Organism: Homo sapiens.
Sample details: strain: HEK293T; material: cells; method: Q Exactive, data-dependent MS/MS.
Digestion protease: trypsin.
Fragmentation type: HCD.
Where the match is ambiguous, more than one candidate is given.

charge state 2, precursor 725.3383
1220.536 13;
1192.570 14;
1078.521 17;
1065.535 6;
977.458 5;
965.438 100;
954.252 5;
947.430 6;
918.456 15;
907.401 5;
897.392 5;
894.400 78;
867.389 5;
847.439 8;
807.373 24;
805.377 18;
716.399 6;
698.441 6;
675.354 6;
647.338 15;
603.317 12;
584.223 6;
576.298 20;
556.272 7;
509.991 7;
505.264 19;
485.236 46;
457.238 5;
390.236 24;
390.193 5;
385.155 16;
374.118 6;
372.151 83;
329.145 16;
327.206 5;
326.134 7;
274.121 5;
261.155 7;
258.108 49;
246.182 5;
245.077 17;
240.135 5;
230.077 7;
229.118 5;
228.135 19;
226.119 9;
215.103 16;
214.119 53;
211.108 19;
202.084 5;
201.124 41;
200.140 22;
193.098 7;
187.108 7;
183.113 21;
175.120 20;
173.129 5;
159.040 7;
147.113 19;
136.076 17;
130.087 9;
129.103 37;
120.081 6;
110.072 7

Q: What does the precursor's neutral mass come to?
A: 1448.662 Da, found by subtracting 1.00728 from the m/z and multiplying the difference by 2.

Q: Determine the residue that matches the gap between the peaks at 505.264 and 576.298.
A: The gap comes to 71.034. The residue that fits is alanine (A), residue mass 71.037.

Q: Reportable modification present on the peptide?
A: Yes. What should be reported: carbamylation on the N-terminus and carbamidomethylation on C7.

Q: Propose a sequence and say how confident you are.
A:
1) (carb)-DVNLASC(cam)AADGSVK: 0.99

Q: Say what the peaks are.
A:
129.103 → y1-H2O
130.087 → y1-NH3
147.113 → y1
159.040 → b1
187.108 → internal SV
200.140 → internal NL-CO
214.119 → internal VN
228.135 → internal NL
246.182 → y2
258.108 → b2
327.206 → internal VNL
372.151 → b3
390.236 → y4
485.236 → b4
505.264 → y5
556.272 → b5
576.298 → y6
647.338 → y7
807.373 → y8
894.400 → y9
947.430 → y10-H2O
965.438 → y10
1078.521 → y11
1192.570 → y12

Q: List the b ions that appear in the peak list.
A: b1, b2, b3, b4 and b5.